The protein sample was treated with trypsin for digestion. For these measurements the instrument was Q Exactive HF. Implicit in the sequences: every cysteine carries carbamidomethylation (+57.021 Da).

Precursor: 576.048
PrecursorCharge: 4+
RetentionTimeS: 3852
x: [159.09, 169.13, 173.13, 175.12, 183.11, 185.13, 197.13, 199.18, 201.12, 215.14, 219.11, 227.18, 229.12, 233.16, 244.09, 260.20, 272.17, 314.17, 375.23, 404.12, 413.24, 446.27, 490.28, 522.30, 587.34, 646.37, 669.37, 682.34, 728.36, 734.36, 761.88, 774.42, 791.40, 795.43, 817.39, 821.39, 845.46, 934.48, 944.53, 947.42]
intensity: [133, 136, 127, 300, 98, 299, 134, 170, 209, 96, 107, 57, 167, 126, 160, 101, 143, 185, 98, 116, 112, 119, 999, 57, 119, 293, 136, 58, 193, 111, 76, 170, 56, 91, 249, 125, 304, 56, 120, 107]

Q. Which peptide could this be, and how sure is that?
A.
1. LAEVSNNIIDQCVAQGVPFAR	0.99

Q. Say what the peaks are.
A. 175.12: y1 +R, 490.28: y4 +PFA, 646.37: y6 +GV, 774.42: y7 +Q, 845.46: y8 +A, 944.53: y9 +V, 185.13: b2 +LA, 314.17: b3 +E, 413.24: b4 +V, 728.36: b7 +SNN, 169.13: int VP-CO, 197.13: int VP, 199.18: int II-CO, 201.12: int EV-CO, 219.11: int FA, 227.18: int II, 229.12: int EV, 244.09: int DQ, 404.12: int DQC